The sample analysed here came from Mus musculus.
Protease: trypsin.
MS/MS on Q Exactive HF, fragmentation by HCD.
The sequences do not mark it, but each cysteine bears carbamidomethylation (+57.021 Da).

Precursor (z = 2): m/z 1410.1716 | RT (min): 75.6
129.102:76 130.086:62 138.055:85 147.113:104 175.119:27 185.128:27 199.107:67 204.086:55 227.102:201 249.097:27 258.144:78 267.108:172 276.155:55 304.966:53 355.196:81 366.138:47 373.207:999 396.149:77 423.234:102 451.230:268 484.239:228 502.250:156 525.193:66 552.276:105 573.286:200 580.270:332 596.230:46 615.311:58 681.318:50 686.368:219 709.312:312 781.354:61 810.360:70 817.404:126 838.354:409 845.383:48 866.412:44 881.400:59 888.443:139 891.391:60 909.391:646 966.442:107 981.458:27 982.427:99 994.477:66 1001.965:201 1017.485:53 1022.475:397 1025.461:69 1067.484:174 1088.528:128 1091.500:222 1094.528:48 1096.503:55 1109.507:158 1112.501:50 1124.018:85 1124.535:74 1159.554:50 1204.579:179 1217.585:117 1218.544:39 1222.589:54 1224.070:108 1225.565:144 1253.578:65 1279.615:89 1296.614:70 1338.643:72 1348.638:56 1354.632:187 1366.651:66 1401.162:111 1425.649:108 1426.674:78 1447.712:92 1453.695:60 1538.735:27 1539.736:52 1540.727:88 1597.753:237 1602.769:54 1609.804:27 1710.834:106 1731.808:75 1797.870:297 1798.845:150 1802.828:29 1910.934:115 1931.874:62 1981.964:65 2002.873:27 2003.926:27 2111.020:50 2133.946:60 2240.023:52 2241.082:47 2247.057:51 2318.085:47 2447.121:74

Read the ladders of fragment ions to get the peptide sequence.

Given a precursor m/z of 1410.1716 and a charge of 2+, the neutral mass equals 2818.329 Da.

y series | from C-terminus | start H2O + H+ (19.018):
y1 147.113: +128.095 = K
y2 276.155: +129.042 = E
y3 373.207: +97.052 = P
y4 502.250: +129.043 = E
y5 573.286: +71.036 = A
y6 686.368: +113.082 = L/I
y7 817.404: +131.036 = M
y8 888.443: +71.039 = A
y9 1017.485: +129.042 = E
y10 1088.528: +71.043 = A
y11 1217.585: +129.057 = E
y12 1354.632: +137.047 = H
y13 1453.695: +99.063 = V
y14 1540.727: +87.032 = S
y15 1597.753: +57.026 = G
y16 1710.834: +113.081 = L/I
y17 1797.870: +87.036 = S
y18 1910.934: +113.064 = L/I
y19 1981.964: +71.030 = A
y20 2111.020: +129.056 = E
Final y -> MH+: 708.32 = unidentified residues

The b series is read from the N-terminus and starts from a proton (1.007):
b2 185.128: +184.121 = tentatively A + L/I, order unknown
b4 451.230: +266.102 = tentatively E + H, order unknown
b5 580.270: +129.040 = E
b6 709.312: +129.042 = E
b7 838.354: +129.042 = E
b8 909.391: +71.037 = A
b9 1022.475: +113.084 = L/I
b10 1109.507: +87.032 = S
b11 1222.589: +113.082 = L/I
b12 1279.615: +57.026 = G
b13 1366.651: +87.036 = S
b15 1602.769: +236.118 = tentatively H + V, order unknown
b16 1731.808: +129.039 = E
b17 1802.828: +71.020 = A
b18 1931.874: +129.046 = E
b20 2133.946: +202.072 = tentatively A + M, or D + S, order unknown
b22 2318.085: +184.139 = tentatively A + L/I, order unknown
b23 2447.121: +129.036 = E
What is left from the last b ion to MH+ less water: 354.20 = unidentified residues

Result: [gap 184.121][gap 266.102]EEEALSLGSVHEAEAMLAEPEK, incomplete where a mass is shown. Leu and Ile weigh the same, so both are written L.

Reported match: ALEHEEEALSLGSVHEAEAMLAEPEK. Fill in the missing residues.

184.121 = AL (calculated 184.121)
266.102 = EH (calculated 266.102)
The peptide's calculated mass is 2818.333 Da.

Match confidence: 99%
Ions assigned: {"129.10": "y1-H2O", "130.09": "y1-NH3", "147.11": "y1", "185.13": "b2", "199.11": "EP-CO internal", "227.10": "EP internal", "249.10": "EH-H2O internal", "258.14": "y2-H2O", "267.11": "EH internal", "276.16": "y2", "355.20": "y3-H2O", "373.21": "y3", "396.15": "EHE internal", "423.23": "a4", "451.23": "b4", "484.24": "y4-H2O", "502.25": "y4", "525.19": "EHEE internal", "552.28": "a5", "573.29": "y5", "580.27": "b5", "681.32": "a6", "686.37": "y6", "709.31": "b6", "810.36": "a7", "817.40": "y7", "838.35": "b7", "866.41": "b16²⁺", "881.40": "a8", "888.44": "y8", "891.39": "b8-H2O", "909.39": "b8", "966.44": "b18²⁺", "994.48": "a9", "1001.97": "b19²⁺", "1017.49": "y9", "1022.48": "b9", "1067.48": "b20²⁺", "1088.53": "y10", "1091.50": "b10-H2O", "1109.51": "b10", "1124.02": "b21²⁺", "1159.55": "b22²⁺", "1204.58": "b11-H2O", "1217.59": "y11", "1222.59": "b11", "1224.07": "b23²⁺", "1253.58": "y23²⁺", "1279.62": "b12", "1338.64": "a13", "1348.64": "b13-H2O", "1354.63": "y12", "1366.65": "b13", "1401.16": "p-H2O²⁺", "1447.71": "b14-H2O", "1453.70": "y13", "1540.73": "y14", "1597.75": "y15", "1602.77": "b15", "1710.83": "y16", "1731.81": "b16", "1797.87": "y17", "1802.83": "b17", "1910.93": "y18", "1931.87": "b18", "1981.96": "y19", "2111.02": "y20", "2133.95": "b20", "2247.06": "b21", "2318.09": "b22", "2447.12": "b23"}